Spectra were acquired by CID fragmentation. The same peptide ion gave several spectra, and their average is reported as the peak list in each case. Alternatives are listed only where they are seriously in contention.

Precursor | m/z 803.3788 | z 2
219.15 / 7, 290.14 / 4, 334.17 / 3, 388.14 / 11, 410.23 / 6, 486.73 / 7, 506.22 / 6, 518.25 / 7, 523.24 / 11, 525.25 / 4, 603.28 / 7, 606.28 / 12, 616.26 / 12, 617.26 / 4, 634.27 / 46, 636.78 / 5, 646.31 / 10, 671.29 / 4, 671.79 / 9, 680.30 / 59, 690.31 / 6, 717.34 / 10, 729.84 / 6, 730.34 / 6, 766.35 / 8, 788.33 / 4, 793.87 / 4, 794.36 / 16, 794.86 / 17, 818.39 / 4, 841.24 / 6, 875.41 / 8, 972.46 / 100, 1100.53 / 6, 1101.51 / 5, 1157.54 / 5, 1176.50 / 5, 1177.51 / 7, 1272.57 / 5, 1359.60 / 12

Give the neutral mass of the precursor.
Evaluating 2 × (m/z − 1.00728) gives 1604.743 Da.

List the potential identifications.
FVSN[+0.9840]GQPGTAQEVDR - confident

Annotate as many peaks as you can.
[(219.15, "a2"), (290.14, "y2"), (334.17, "b3"), (388.14, "int(SN[+0.9840]GQ)"), (486.73, "y9^2"), (506.22, "b5"), (518.25, "y4"), (606.28, "a6"), (616.26, "b6-18"), (617.26, "b6-17"), (634.27, "b6"), (636.78, "y12^2"), (646.31, "y5"), (671.29, "y13-18^2"), (671.79, "y13-17^2"), (680.30, "y13^2"), (717.34, "y6"), (729.84, "y14^2"), (730.34, "y14^2 isotope"), (788.33, "b8"), (794.36, "parent-18^2"), (794.86, "parent-17^2"), (818.39, "y7"), (875.41, "y8"), (972.46, "y9"), (1100.53, "y10"), (1101.51, "y10 isotope"), (1157.54, "y11"), (1272.57, "y12"), (1359.60, "y13")]

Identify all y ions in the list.
y2, y4, y5, y6, y7, y8, y9, y10, y11, y12, y13 and y14.

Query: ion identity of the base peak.
The ion at m/z 972.46 is y9, corresponding to the last 9 residues (PGTAQEVDR), charge 1+.